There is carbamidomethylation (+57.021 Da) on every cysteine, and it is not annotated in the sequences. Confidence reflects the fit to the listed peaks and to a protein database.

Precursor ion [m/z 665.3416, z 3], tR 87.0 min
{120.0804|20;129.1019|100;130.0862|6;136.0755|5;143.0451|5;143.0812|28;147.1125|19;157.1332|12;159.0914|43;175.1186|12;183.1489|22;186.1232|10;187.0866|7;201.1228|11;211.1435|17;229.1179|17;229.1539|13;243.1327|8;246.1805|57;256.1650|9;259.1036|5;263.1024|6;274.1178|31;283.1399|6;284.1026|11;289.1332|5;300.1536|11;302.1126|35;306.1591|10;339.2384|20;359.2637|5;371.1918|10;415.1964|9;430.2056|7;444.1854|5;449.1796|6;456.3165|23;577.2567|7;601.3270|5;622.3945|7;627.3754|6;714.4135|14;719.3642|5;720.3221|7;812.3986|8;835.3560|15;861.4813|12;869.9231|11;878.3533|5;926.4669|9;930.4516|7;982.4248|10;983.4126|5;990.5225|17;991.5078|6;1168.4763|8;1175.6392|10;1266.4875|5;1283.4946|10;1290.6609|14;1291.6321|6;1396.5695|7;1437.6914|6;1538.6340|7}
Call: AAIDWFDGKEFSGNPIKV [99%]
Mods: none
Theoretical neutral mass: 1992.9945 Da
Residues the ladder does not order: G8-K9, G13-N14, K17-V18
Fragment matches:
mz,ion
120.0804,immonium F
143.0812,b2
159.0914,immonium W
229.1539,y2-NH3
246.1805,y2
256.1650,b3
259.1036,SGN internal
300.1536,AID internal
339.2384,PIK internal
359.2637,y3
371.1918,b4
415.1964,IDW internal
449.1796,DWF internal
456.3165,y4
627.3754,y6
714.4135,y7
719.3642,y13(2+)
861.4813,y8
869.9231,y15(2+)
926.4669,y16(2+)
930.4516,b17-NH3(2+)
990.5225,y9
1175.6392,y11
1290.6609,y12

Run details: Derived from Homo sapiens. Ions fragmented via HCD.